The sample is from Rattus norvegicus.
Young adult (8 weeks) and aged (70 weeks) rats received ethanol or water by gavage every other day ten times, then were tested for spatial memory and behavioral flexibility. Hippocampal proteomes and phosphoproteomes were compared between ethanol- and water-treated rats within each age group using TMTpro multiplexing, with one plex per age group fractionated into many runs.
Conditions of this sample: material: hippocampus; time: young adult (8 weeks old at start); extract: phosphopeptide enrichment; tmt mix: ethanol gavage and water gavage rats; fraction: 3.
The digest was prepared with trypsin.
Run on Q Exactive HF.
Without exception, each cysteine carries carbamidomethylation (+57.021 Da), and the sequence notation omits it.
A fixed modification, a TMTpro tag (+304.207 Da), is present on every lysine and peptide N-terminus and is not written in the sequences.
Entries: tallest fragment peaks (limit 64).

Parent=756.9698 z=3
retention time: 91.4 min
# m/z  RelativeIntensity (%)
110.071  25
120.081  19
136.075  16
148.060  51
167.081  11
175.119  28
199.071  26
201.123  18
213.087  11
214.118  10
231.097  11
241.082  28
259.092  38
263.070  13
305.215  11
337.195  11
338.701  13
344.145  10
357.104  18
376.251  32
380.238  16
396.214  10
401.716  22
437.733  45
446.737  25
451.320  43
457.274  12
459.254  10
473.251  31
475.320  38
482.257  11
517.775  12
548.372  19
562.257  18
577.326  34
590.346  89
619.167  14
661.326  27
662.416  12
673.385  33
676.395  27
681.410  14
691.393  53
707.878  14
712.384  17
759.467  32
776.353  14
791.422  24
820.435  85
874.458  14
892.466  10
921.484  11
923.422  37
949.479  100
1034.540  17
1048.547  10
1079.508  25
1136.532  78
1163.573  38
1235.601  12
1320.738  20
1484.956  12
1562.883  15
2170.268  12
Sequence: AVDTEEVDIDM[+15.9949]DS[+79.9663]GDEE (confidence 99%)
Modifications: oxidation on M11 and phosphorylation on S13
Theoretical neutral mass: 2267.8837 Da
Explained intensity: 37%
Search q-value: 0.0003
Precursor neutral mass: 2267.888 Da
Order taken from the database: I9-E16
Peaks accounted for: 949.479: b6; 590.346: b3; 820.435: b5; 691.393: b4; 148.060: y1; 259.092: y2-H2O; 1163.573: b8; 475.320: b2; 673.385: b4-H2O; 376.251: b1; 921.484: a6; 305.215: whole tag; 1048.547: b7; 344.145: EVD internal
Probable co-eluting peptide: GTGGVDTAAVGGVFDVSNADR, 3+, precursor 757.05. Ions: 175.119: y1; 562.257: y5; 577.326: b4; 661.326: y6; 676.395: b5; 776.353: y7; 791.422: b6; 892.466: b7; 923.422: y8; 1034.540: b9; 1079.508: y10; 1136.532: y11; 1235.601: y12